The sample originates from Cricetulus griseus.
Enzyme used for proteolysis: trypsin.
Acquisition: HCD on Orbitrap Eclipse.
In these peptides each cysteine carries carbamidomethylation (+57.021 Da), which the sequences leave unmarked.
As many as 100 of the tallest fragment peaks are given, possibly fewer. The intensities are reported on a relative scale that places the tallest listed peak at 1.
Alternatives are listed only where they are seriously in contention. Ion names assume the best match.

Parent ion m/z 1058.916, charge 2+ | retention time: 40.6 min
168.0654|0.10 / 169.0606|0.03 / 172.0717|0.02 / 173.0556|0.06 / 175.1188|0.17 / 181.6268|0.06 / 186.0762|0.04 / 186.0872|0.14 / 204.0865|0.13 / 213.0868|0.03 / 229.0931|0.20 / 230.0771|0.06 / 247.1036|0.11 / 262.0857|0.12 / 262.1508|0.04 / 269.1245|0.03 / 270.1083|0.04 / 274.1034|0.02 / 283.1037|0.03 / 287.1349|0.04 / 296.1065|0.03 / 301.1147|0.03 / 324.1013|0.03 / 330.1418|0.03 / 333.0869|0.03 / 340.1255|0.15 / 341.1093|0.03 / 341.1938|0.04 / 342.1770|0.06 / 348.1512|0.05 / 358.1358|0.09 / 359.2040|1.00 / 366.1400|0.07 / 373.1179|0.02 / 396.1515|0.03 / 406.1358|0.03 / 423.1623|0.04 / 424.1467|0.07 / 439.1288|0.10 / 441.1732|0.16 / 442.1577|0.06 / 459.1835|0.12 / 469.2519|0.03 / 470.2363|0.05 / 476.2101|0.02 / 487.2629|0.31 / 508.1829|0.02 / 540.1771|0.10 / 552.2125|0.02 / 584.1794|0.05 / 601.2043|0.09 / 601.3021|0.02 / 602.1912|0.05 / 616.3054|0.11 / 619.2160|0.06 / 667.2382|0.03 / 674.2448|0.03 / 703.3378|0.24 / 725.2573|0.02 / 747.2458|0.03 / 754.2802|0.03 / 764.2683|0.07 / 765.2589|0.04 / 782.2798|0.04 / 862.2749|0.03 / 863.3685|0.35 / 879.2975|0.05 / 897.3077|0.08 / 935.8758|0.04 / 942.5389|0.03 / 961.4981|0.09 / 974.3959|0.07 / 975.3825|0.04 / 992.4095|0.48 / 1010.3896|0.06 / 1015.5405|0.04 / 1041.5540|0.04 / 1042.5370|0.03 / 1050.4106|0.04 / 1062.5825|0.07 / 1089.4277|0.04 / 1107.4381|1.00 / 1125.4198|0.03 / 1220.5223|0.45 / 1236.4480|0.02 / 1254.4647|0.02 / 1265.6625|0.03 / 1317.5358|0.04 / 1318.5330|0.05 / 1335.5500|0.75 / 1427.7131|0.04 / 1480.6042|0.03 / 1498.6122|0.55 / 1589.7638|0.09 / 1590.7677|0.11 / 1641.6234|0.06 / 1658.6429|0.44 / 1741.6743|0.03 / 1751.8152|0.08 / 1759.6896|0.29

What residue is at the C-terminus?
R (arginine).

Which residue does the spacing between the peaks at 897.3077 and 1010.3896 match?
They sit 113.0819 apart, and that matches leucine or isoleucine (L/I) (residue mass 113.0841).

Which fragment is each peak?
173.0556  b2
175.1188  y1
186.0872  int. GQ
230.0771  b3
262.0857  int. TC
262.1508  y2
269.1245  int. GQT-H2O
287.1349  int. GQT
296.1065  int. CY-CO
301.1147  int. DGQ
324.1013  int. CY
330.1418  a4
340.1255  b4-H2O
341.1093  b4-NH3
341.1938  y3-H2O
342.1770  y3-NH3
358.1358  b4
359.2040  y3
439.1288  int. CYD
441.1732  b5-H2O
442.1577  b5-NH3
459.1835  b5
469.2519  y4-H2O
470.2363  y4-NH3
487.2629  y4
540.1771  int. TCYD
552.2125  int. CYDI
601.2043  b6-H2O
602.1912  b6-NH3
616.3054  y5
619.2160  b6
703.3378  y6
754.2802  a7
764.2683  b7-H2O
765.2589  b7-NH3
782.2798  b7
863.3685  y7
879.2975  b8-H2O
897.3077  b8
974.3959  y8-H2O
975.3825  y8-NH3
992.4095  y8
1010.3896  b9
1089.4277  y9-H2O
1107.4381  y9
1125.4198  b10
1220.5223  y10
1236.4480  b11-H2O
1254.4647  b11
1317.5358  y11-H2O
1318.5330  y11-NH3
1335.5500  y11
1480.6042  y12-H2O
1498.6122  y12
1641.6234  y13-NH3
1658.6429  y13
1741.6743  y14-H2O
1759.6896  y14

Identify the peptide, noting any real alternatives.
  GDGQTCYDIDECSEQPSR [0.99]

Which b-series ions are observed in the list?
b2, b3, b4, b5, b6, b7, b8, b9, b10 and b11.

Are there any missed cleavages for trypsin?
There are none.

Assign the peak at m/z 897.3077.
Peak at m/z 897.3077, assigned b8: the first 8 residues (GDGQTCYD), charge 1+.

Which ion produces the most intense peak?
The ion observed at m/z 359.2040 is y3. It represents the last 3 residues (PSR), charge 1+.